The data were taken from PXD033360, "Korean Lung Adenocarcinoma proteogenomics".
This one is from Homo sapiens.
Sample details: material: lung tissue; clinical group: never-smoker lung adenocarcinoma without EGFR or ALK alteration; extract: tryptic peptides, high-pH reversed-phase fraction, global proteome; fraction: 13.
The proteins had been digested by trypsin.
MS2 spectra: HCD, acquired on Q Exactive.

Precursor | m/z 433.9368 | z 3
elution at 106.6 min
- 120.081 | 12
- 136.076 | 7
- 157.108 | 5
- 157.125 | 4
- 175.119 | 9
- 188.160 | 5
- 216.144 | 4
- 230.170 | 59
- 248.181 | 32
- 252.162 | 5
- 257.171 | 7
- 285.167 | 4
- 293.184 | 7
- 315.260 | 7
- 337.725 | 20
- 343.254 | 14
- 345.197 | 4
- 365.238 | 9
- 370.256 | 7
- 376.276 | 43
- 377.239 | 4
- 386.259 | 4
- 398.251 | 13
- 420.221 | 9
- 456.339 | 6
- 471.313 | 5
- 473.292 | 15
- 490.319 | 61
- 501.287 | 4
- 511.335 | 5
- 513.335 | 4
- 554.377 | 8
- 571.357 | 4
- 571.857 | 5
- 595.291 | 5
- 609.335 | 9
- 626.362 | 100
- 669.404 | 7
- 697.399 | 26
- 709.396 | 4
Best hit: RQIIDAINK[+229.1629]
Certainty: 0.99
Other possibilities: nothing close
Mods: a TMT 6/10/11-plex tag on K9; Precursor error: +1.0 ppm; Backbone bonds with an ion: 7 of 8; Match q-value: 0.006; Taxon: Homo sapiens; Neutral mass: 1298.789 Da; Stretches of unproven order: R1-Q2
Peak annotations:
376.276: y1
490.319: y2
337.725: y4++
285.167: b2
398.251: b3
511.335: b4
626.362: b5
697.399: b6
473.292: y2-NH3
609.335: b5-NH3
257.171: a2
370.256: a3
669.404: a6
230.170: cleaved tag